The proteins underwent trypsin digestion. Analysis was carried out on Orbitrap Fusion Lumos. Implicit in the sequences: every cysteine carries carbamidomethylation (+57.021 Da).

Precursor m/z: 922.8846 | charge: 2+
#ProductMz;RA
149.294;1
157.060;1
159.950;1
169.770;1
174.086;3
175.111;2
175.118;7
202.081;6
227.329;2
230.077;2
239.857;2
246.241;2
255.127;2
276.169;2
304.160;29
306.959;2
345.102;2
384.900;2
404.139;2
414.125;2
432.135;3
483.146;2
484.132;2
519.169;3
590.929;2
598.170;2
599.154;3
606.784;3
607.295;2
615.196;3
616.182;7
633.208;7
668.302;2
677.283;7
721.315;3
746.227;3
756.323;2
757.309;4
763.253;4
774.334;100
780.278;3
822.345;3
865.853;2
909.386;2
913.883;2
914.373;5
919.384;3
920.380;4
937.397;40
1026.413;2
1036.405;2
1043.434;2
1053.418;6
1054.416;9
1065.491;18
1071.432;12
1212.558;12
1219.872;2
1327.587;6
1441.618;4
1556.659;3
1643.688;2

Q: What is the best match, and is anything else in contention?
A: NSSDNDFKYPGNSDER
Confidence: confident

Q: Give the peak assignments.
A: {"774.334": "y7", "937.397": "y8", "304.160": "y2", "1065.491": "y9", "1071.432": "b9", "1212.558": "y10", "1054.416": "b9-NH3", "175.118": "y1", "677.283": "y6", "633.208": "b6", "616.182": "b6-NH3", "1053.418": "b9-H2O", "1327.587": "y11", "202.081": "b2", "914.373": "precursor-NH3(2+)", "763.253": "b7-NH3", "1441.618": "y12", "757.309": "y7-NH3", "432.135": "int SDND", "780.278": "b7", "822.345": "y14(2+)", "721.315": "y12(2+)", "615.196": "b6-H2O", "919.384": "y8-H2O", "174.086": "a2", "606.784": "y10(2+)", "1556.659": "y13", "345.102": "int DND", "230.077": "int DN", "276.169": "int FK", "404.139": "b4", "1643.688": "y14", "1043.434": "a9", "913.883": "precursor-H2O(2+)", "756.323": "y7-H2O"}

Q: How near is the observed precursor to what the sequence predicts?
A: Calculated m/z: 922.8877; error: -3.4 ppm.